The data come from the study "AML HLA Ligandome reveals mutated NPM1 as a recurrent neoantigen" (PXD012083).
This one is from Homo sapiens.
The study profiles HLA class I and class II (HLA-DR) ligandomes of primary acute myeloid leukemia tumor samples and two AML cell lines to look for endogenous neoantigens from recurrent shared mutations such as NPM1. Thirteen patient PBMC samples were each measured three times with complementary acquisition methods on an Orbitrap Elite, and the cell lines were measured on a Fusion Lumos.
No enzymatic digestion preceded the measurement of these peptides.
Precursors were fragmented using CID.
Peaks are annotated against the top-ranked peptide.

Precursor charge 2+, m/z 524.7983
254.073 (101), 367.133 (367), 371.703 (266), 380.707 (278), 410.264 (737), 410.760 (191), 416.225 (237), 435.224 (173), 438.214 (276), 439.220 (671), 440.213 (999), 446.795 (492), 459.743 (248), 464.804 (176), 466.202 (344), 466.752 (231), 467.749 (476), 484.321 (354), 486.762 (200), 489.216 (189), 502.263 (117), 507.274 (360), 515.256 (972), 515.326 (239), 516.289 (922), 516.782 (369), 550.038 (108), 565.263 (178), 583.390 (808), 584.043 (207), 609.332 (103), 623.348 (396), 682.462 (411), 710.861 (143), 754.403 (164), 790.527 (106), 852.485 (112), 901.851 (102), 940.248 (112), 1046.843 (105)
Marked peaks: 484.321 -> y4, 583.390 -> y5, 682.462 -> y6, 410.264 -> y7 2+, 367.133 -> b3, 466.202 -> b4, 565.263 -> b5, 516.289 -> prec-NH3 2+
Matches:
1) DNHVVPVLR, almost certain, 99%
Elemental formula: C46H77N15O13; Monoisotopic mass: 1047.5825 Da; Mass error: -0.5 ppm; Intensity explained: 32%; Cleavages seen: 4 of 8; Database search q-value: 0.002; Protein: Major vault protein (MVP, Q14764); Location: 885-893; Precursor neutral mass: 1047.582 Da; Order not shown by the fragments: D1-N2, P6-R9